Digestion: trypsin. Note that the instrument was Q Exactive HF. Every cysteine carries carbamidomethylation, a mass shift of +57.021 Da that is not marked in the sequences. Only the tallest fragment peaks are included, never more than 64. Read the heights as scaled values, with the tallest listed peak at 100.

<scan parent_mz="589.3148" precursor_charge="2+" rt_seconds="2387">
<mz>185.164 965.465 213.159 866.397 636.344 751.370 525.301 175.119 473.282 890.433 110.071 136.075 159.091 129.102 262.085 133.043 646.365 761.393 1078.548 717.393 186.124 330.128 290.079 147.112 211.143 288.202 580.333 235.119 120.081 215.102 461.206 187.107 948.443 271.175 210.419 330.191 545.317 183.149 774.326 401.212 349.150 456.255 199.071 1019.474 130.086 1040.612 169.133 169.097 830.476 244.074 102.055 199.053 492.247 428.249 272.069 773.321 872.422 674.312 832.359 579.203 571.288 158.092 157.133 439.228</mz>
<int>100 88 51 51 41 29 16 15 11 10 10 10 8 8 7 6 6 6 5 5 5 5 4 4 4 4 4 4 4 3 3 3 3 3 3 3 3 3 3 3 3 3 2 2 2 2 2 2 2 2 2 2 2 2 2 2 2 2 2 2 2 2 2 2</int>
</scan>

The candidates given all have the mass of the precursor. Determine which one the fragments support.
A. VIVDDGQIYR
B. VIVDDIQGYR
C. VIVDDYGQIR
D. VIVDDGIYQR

C, which is VIVDDYGQIR.

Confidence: near certain
Matched peaks: 175.119 y1, 288.202 y2, 473.282 y4, 636.344 y5, 751.370 y6, 866.397 y7, 965.465 y8, 1078.548 y9, 213.159 b2, 158.092 y1-17, 271.175 y2-17, 456.255 y4-17, 948.443 y8-17, 185.164 a2, 187.107 int VD-28, 215.102 int VD, 330.128 int VDD, 349.150 int YGQ, 136.075 imm. Y
Apparently also in the isolation window: CEEDTAWLR (2+), giving 290.079 b2, 545.317 y4, 646.365 y5, 761.393 y6, 890.433 y7, 1019.474 y8